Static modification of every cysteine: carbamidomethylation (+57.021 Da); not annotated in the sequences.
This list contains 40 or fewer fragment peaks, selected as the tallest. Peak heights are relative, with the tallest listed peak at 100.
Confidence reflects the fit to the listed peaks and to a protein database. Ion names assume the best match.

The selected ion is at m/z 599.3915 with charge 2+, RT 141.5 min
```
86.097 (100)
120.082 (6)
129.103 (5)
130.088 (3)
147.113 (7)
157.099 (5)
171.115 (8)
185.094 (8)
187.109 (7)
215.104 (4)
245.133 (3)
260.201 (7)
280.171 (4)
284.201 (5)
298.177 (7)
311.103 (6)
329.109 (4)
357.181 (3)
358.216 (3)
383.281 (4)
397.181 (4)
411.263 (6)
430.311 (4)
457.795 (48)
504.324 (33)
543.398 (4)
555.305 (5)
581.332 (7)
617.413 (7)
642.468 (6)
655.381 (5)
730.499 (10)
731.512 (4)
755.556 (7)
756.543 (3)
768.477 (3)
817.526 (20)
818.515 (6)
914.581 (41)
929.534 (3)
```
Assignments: 147.113 y1, 260.201 y2, 504.324 y4, 617.413 y5, 730.499 y6, 817.526 y7, 914.581 y8, 457.795 y8^2+, 171.115 b2, 284.201 b3, 129.103 y1-18, 130.088 y1-17, 157.099 int. PS-28, 185.094 int. PS, 245.133 int. PF, 358.216 int. LPF, 411.263 int. IPSL, 86.097 immonium L/I, 120.082 immonium F
Top candidate: LGIPSLLPFLK
Probability: 0.99
Calculated monoisotopic mass: 1196.7533 Da | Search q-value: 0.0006 | Organism: Homo sapiens | Peptide ends: one end was not made by the enzyme | Residues whose order the peaks leave open: L1-G2, P8-F9

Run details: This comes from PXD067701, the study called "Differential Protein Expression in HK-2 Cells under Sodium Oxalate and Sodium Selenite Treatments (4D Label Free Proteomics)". Species sampled: Homo sapiens. Sample conditions: strain: HK-2; material: cells. Peptides were produced with trypsin as the protease. MS instrument: Q Exactive | fragmentation: HCD.